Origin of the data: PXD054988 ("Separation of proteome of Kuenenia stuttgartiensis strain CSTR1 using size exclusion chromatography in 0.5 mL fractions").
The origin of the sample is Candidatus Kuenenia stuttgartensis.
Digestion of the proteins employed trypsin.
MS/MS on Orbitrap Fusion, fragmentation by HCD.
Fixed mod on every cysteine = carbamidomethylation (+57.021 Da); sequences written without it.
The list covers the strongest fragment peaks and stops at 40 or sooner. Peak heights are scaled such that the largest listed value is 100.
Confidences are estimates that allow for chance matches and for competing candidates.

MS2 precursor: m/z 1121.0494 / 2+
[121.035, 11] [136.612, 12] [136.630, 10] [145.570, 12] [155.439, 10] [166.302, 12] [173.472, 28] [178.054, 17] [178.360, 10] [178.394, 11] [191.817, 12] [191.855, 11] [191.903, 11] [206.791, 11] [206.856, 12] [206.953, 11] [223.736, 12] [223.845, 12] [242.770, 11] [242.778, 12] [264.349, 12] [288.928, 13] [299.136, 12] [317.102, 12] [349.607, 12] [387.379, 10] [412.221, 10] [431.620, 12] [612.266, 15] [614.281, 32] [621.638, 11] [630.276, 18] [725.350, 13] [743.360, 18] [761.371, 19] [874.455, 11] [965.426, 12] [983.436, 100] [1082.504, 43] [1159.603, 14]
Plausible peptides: {"ISSTDGSLIWVVPNSLSDSTY": "60%"}
Annotation:
[121.035, 11](?) [136.612, 12](?) [136.630, 10](?) [145.570, 12](?) [155.439, 10](?) [166.302, 12](?) [173.472, 28](?) [178.054, 17](?) [178.360, 10](?) [178.394, 11](?) [191.817, 12](?) [191.855, 11](?) [191.903, 11](?) [206.791, 11](?) [206.856, 12](?) [206.953, 11](?) [223.736, 12](?) [223.845, 12](?) [242.770, 11](?) [242.778, 12](?) [264.349, 12](?) [288.928, 13](?) [299.136, 12](internal PNS) [317.102, 12](?) [349.607, 12](?) [387.379, 10](?) [412.221, 10](internal PNSL) [431.620, 12](?) [612.266, 15](?) [614.281, 32](internal PNSLSD) [621.638, 11](?) [630.276, 18](b7-H2O+) [725.350, 13](?) [743.360, 18](b8-H2O+) [761.371, 19](b8+) [874.455, 11](b9+) [965.426, 12](y9-H2O+) [983.436, 100](y9+) [1082.504, 43](y10+) [1159.603, 14](b11+)